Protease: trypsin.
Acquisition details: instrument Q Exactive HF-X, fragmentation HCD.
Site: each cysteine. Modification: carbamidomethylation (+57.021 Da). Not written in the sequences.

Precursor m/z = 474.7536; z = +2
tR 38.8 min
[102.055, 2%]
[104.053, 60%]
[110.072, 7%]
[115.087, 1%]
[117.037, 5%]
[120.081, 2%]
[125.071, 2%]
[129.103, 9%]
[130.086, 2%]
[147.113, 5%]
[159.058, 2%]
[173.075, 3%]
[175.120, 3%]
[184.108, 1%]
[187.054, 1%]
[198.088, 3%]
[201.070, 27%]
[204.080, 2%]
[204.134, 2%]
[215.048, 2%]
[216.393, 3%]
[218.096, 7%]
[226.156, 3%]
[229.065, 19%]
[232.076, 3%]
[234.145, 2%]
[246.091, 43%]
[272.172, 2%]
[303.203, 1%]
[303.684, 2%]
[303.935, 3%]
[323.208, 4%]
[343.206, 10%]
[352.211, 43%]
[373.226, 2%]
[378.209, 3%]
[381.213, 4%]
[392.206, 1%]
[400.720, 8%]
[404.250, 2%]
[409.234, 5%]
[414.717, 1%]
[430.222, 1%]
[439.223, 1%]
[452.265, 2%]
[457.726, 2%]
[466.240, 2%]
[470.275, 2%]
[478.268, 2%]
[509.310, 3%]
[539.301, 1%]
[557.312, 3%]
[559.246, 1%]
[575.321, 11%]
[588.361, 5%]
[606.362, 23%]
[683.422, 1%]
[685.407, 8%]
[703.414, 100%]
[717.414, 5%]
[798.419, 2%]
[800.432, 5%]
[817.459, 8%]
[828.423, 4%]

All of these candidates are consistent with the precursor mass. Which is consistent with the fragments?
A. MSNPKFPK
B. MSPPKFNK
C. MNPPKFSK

Answer C: MNPPKFSK.

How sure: very high, 99%
Peak assignments: y6 (703.414) | immonium M (104.053) | b2 (246.091) | y6^2+ (352.211) | y5 (606.362) | b2-17 (229.065) | y6-18^2+ (343.206) | y1-18 (129.103) | y6-18 (685.407) | y7 (817.459) | y7-17^2+ (400.720) | a2 (218.096) | y1 (147.113) | y7^2+ (409.234) | y7-17 (800.432) | y3 (381.213) | int. PPK (323.208) | int. PK (226.156) | y4 (509.310) | int. PPKFS (557.312) | y1-17 (130.086) | int. PPKF (470.275) | precursor-17^2+ (466.240) | y2 (234.145) | immonium F (120.081) | y5^2+ (303.684) | int. PKF (373.226)